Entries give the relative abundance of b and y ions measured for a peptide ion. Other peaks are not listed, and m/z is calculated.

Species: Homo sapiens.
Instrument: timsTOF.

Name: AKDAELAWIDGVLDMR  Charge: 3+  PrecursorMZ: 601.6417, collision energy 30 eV
805.387 | 100 [y7] / 918.471 | 61 [y8] / 690.360 | 59 [y6] / 534.270 | 41 [y4] / 421.186 | 38 [y3] /
699.367 | 36 [b7] / 628.330 | 32 [b6] / 633.339 | 31 [y5] / 552.779 | 29 [y9^2] / 306.159 | 27 [y2] /
258.127 | 27 [b5^2] / 885.446 | 26 [b8] / 386.203 | 23 [b4] / 350.187 | 23 [b7^2] / 200.139 | 23 [b2] /
1104.551 | 20 [y9] / 998.531 | 16 [b9] / 515.246 | 10 [b5] / 1170.579 | 9 [b11] / 443.227 | 7 [b8^2]

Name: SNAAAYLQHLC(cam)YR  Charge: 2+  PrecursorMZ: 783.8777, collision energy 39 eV
748.356 | 100 [y5] / 989.499 | 80 [y7] / 876.414 | 67 [y6] / 415.194 | 59 [b5] / 273.119 | 55 [b3] /
344.156 | 50 [b4] / 578.257 | 47 [b6] / 338.182 | 36 [y2] / 691.341 | 34 [b7] / 819.400 | 33 [b8] /
1069.542 | 33 [b10] / 202.082 | 32 [b2] / 1229.573 | 32 [b11] / 611.297 | 31 [y4] / 956.458 | 27 [b9] /
498.213 | 22 [y3] / 1152.562 | 21 [y8] / 1223.599 | 20 [y9]

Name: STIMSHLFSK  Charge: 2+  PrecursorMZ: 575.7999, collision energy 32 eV
849.429 | 100 [y7] / 381.213 | 88 [y3] / 962.513 | 77 [y8] / 718.388 | 67 [y6] / 631.356 | 55 [y5] /
302.171 | 50 [b3] / 520.244 | 38 [b5] / 494.297 | 36 [y4] / 657.302 | 36 [b6] / 1004.487 | 35 [b9] /
917.455 | 33 [b8] / 1063.560 | 33 [y9] / 433.212 | 25 [b4] / 770.387 | 16 [b7]

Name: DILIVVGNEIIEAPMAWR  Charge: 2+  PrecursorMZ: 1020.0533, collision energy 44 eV
342.202 | 100 [b3] / 361.198 | 72 [y2] / 554.355 | 64 [b5] / 432.235 | 63 [y3] / 455.286 | 50 [b4] /
1086.576 | 43 [y9] / 653.423 | 42 [b6] / 1066.614 | 36 [b10] / 1386.683 | 36 [y12] / 860.408 | 33 [y7] /
953.530 | 30 [b9] / 1329.662 | 28 [y11] / 1308.741 | 22 [b12] / 973.492 | 21 [y8] / 660.329 | 19 [y5] /
731.366 | 19 [y6] / 229.118 | 18 [b2]

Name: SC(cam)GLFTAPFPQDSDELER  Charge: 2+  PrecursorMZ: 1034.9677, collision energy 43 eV
1088.485 | 100 [y9] / 546.288 | 99 [y4] / 1332.607 | 99 [y11] / 1504.691 | 85 [y13] / 418.175 | 83 [b4] /
565.244 | 69 [b5] / 834.381 | 56 [b8] / 305.091 | 51 [b3] / 417.246 | 49 [y3] / 991.433 | 47 [y8] /
737.329 | 40 [b7] / 981.450 | 40 [b9] / 748.347 | 39 [y6] / 1651.760 | 35 [y14] / 666.292 | 30 [b6] /
863.374 | 18 [y7]

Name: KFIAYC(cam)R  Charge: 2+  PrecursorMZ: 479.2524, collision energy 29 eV
682.334 | 100 [y5] / 569.250 | 87 [y4] / 829.403 | 66 [y6] / 460.292 | 17 [b4] / 276.171 | 12 [b2] /
783.386 | 11 [b6] / 335.150 | 11 [y2] / 389.255 | 10 [b3] / 498.213 | 4 [y3]

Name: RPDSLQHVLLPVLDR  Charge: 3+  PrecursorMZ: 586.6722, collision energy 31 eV
697.363 | 100 [b6] / 599.351 | 73 [y5] / 417.714 | 45 [b7^2] / 523.791 | 41 [b9^2] / 467.249 | 36 [b8^2] /
712.435 | 30 [y6] / 825.519 | 27 [y7] / 834.422 | 27 [b7] / 462.797 | 27 [y8^2] / 569.304 | 24 [b5] /
695.414 | 24 [y12^2] / 456.220 | 19 [b4] / 403.230 | 19 [y3] / 801.454 | 17 [y14^2] / 300.179 | 16 [y5^2] /
531.327 | 16 [y9^2] / 924.588 | 13 [y8] / 580.333 | 13 [b10^2] / 502.298 | 12 [y4] / 369.188 | 10 [b3] /
1159.658 | 9 [b10] / 933.490 | 6 [b8] / 1046.574 | 5 [b9]

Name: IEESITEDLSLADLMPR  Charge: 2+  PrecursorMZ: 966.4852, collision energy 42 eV
272.172 | 100 [y2] / 631.323 | 83 [y5] / 1360.678 | 78 [y12] / 902.476 | 72 [y8] / 572.293 | 60 [b5] /
372.177 | 57 [b3] / 702.360 | 55 [y6] / 243.134 | 54 [b2] / 815.444 | 53 [y7] / 516.296 | 53 [y4] /
1259.630 | 42 [y11] / 403.212 | 42 [y3] / 802.383 | 30 [b7] / 1130.587 | 28 [y10] / 459.209 | 27 [b4] /
1030.494 | 24 [b9] / 1015.560 | 22 [y9] / 1473.762 | 20 [y13] / 917.410 | 19 [b8] / 1117.526 | 18 [b10] /
1301.647 | 18 [b12] / 1660.799 | 18 [b15] / 1529.758 | 15 [b14] / 673.340 | 15 [b6]

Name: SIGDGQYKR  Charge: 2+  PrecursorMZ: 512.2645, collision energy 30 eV
823.406 | 100 [y7] / 651.357 | 42 [y5] / 766.384 | 42 [y6] / 466.277 | 31 [y3] / 373.172 | 17 [b4] /
258.145 | 17 [b3] / 849.410 | 11 [b8] / 594.336 | 10 [y4] / 303.214 | 8 [y2] / 558.252 | 7 [b6] /
936.490 | 6 [y8]

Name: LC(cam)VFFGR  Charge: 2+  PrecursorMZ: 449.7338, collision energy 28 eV
526.277 | 100 [y4] / 625.346 | 72 [y5] / 274.122 | 33 [b2] / 785.376 | 29 [y6] / 379.209 | 26 [y3]

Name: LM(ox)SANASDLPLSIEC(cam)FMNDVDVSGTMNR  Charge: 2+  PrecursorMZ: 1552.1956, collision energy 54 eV
289.162 | 100 [y2] / 665.304 | 70 [y6] / 604.276 | 45 [b6] / 919.419 | 38 [b9] / 806.335 | 32 [b8] /
879.399 | 31 [y8] / 1458.714 | 20 [b14]

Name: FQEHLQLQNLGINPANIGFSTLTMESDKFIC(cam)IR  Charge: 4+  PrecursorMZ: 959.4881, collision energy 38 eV
654.838 | 100 [b11^2] / 1150.574 | 86 [y20^2] / 626.328 | 57 [b10^2] / 418.744 | 43 [y6^2] / 655.320 | 43 [b5] /
569.786 | 37 [b9^2] / 768.402 | 35 [b13^2] / 711.380 | 35 [b12^2] / 700.339 | 34 [y11^2] / 850.921 | 34 [y14^2] /
584.295 | 32 [y9^2] / 966.010 | 32 [b17^2] / 1349.191 | 31 [y24^2] / 1207.596 | 30 [y21^2] / 852.447 | 29 [b15^2] /
896.462 | 29 [b7] / 952.966 | 27 [y16^2] / 1138.564 | 26 [b9] / 1292.649 | 22 [y23^2] / 708.386 | 20 [y5] /
1421.754 | 20 [b12] / 1024.521 | 19 [b8] / 1068.055 | 19 [b19^2] / 519.774 | 18 [y8^2] / 924.455 | 17 [y15^2] /
1066.529 | 17 [y18^2] / 512.764 | 16 [b8^2] / 1102.048 | 16 [y19^2] / 816.928 | 14 [b14^2] / 1038.540 | 14 [y8] /
1009.508 | 14 [y17^2] / 909.468 | 13 [b16^2] / 448.234 | 13 [y3] / 836.481 | 13 [y6] / 807.405 | 12 [y13^2] /
1308.670 | 12 [b11] / 1406.212 | 12 [y25^2] / 542.236 | 12 [b4] / 1298.623 | 11 [y10] / 561.318 | 11 [y4] /
783.378 | 11 [b6] / 951.508 | 10 [y7] / 1264.138 | 9 [y22^2] / 1535.797 | 8 [b13] / 1251.648 | 7 [b10]